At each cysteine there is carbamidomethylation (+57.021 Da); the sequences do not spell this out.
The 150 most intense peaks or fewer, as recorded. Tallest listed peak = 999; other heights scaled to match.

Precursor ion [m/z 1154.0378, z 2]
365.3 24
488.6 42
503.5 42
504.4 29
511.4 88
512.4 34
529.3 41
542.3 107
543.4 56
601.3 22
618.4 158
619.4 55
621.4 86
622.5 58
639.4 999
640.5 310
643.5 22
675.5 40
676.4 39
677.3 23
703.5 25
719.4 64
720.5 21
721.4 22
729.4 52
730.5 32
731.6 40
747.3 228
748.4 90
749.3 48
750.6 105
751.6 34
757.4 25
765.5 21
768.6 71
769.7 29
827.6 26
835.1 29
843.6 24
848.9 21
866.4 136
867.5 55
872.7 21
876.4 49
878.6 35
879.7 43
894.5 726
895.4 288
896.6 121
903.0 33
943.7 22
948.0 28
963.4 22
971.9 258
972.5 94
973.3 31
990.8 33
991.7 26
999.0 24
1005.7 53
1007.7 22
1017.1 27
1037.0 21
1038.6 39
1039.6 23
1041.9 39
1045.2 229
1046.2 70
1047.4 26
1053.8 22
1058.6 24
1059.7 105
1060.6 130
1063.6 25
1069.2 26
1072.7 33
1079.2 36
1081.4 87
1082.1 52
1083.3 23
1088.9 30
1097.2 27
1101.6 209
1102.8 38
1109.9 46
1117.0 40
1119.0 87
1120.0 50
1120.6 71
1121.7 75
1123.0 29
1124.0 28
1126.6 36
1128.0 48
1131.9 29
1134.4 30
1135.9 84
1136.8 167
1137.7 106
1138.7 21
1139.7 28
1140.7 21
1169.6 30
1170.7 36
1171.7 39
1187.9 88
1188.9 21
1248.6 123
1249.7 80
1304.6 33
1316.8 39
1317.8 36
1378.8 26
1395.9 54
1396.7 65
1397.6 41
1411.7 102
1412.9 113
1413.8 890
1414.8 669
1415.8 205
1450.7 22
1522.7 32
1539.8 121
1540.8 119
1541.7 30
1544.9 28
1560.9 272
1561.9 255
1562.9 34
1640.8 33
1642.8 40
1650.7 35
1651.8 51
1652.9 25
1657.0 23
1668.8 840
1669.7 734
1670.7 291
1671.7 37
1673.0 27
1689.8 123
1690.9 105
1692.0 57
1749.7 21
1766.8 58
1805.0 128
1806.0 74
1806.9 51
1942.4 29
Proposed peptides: {"AFFHDEFPEQYQEPPGLQK": 0.99}
Theoretical neutral mass: 2306.0644 Da
Precursor mass error: -1.5 ppm
Share of listed intensity explained: 68%
Bond coverage: 14 of 18
Protein match: Uncharacterized oxidoreductase YhxD (yhxD, P40398)
Position in protein: 12-30
Protein's organism: Bacillus subtilis
Measured neutral mass: 2306.061 Da
Order not shown by the fragments: A1-F2, P15-Q18
Assignments: {"639.4": "y6", "1413.8": "y12", "1668.8": "b13", "1669.7": "b13 M+1", "894.5": "b7", "1414.8": "y12 M+1", "640.5": "y6 M+1", "895.4": "b7 M+1", "1560.9": "y13", "971.9": "y16++", "1561.9": "y13 M+1", "1045.2": "y17++", "747.3": "b6", "618.4": "b5", "866.4": "a7", "1805.0": "y15", "1689.8": "y14", "1248.6": "b10", "896.6": "y8", "1539.8": "b12", "1540.8": "b12 M+1", "542.3": "y5", "750.6": "y7-H2O", "1059.7": "y9", "1690.9": "y14 M+1", "1411.7": "b11", "748.4": "b6 M+1", "1081.4": "b18++", "621.4": "y6-H2O", "1249.7": "b10 M+1", "1806.0": "y15 M+1", "768.6": "y7", "1120.6": "b9", "1396.7": "y12-NH3", "719.4": "a6", "619.4": "b5 M+1", "1395.9": "y12-H2O", "729.4": "b6-H2O", "1651.8": "b13-NH3", "876.4": "b7-H2O", "1397.6": "y12-NH3 M+1", "1316.8": "y11", "1317.8": "y11 M+1", "1170.7": "y10-NH3", "878.6": "y8-H2O", "1650.7": "b13-H2O", "751.6": "y7-H2O M+1", "1640.8": "a13", "1522.7": "b12-NH3", "1169.6": "y10-H2O", "769.7": "y7 M+1", "1652.9": "b13-NH3 M+1"}

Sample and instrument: The specimen is from Bacillus subtilis subsp. subtilis str. 168. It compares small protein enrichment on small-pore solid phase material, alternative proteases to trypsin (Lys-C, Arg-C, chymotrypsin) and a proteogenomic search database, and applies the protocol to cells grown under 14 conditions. Experimental condition: strain: 168 trp+; material: cells (intracellular proteins); extract: Lys-C digest; method: LTQ Orbitrap Elite, CID. The peptides come from proteins digested with trypsin. Fragmentation type: CID. Low-resolution MS/MS; allow 0.5 m/z on fragment masses.